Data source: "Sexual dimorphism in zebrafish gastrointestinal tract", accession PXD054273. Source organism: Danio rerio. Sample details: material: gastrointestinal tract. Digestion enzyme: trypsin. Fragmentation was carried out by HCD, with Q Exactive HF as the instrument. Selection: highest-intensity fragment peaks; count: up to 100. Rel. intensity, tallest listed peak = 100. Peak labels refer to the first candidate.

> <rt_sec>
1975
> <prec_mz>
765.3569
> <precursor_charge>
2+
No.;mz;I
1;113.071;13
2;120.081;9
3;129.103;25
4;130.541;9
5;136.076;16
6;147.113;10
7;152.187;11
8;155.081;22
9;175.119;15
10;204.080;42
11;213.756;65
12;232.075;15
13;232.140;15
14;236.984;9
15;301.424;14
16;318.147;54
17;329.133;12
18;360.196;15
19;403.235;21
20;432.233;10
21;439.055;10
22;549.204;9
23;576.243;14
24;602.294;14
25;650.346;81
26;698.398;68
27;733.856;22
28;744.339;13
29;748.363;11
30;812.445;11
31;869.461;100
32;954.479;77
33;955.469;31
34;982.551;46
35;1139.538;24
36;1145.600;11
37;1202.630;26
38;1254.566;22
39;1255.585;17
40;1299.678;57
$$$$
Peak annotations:
175.119 → y_1
232.140 → y_2
744.339 → y_6
954.479 → y_8
1139.538 → y_10
1254.566 → y_11
576.243 → b_5
120.081 → Imm-F
136.076 → Imm-Y
Rank 1: M[+15.9949]KDNAPIYSFDGR
Estimated confidence: almost certain, 99%
Error: +0.8 ppm
Explained intensity: 19%
Bond coverage: 6 of 12
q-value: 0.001
Taxon: Danio rerio
Residues whose order the peaks leave open: M1-K2, N4-A5, P6-I7, Y8-D11
Apparently also in the isolation window: C[+57.0215]APGYIGNPQLGQR (2+), giving b_2 232.075, y_3 360.196, y_8 869.461, y_10 1145.600, y_11 1202.630, y_12 1299.678